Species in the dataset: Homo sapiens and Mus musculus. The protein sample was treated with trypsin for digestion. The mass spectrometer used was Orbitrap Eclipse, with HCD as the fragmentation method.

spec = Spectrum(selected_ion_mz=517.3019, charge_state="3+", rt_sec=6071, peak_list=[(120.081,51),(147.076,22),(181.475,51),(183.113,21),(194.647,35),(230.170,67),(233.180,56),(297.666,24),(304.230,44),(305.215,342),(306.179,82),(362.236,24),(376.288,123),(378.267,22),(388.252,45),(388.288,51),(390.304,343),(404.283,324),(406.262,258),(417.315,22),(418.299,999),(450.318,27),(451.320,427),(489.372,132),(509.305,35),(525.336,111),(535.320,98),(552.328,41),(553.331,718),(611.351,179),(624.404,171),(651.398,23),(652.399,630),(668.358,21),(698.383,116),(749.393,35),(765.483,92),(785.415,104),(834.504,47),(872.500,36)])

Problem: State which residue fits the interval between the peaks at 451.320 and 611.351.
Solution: It works out to 160.031, which fits cysteine (C) with carbamidomethylation (residue mass 160.031).

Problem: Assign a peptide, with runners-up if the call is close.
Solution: [TMTpro]-TFVLSSC[Carbamidomethyl]K[TMTpro], probability 0.99

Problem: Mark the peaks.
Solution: Imm-F at 120.081, y2-NH3++ at 297.666, intact tag at 305.215, y2++ at 306.179, a1 at 378.267, b1 at 406.262, y1 at 451.320, a2 at 525.336, b2-H2O at 535.320, b2 at 553.331, y2 at 611.351, a3 at 624.404, b3 at 652.399, y3 at 698.383, b4 at 765.483, y4 at 785.415, b5-H2O at 834.504

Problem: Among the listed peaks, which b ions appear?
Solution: b1, b2, b3 and b4.

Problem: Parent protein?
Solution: Calmodulin-regulated spectrin-associated protein 1 (Camsap1, A2AHC3, Mus musculus), residues 1160 to 1167.

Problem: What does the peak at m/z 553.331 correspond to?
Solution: The m/z 553.331 peak is b2, meaning the first 2 residues (TF), charge 1+.

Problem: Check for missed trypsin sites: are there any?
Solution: Zero missed sites.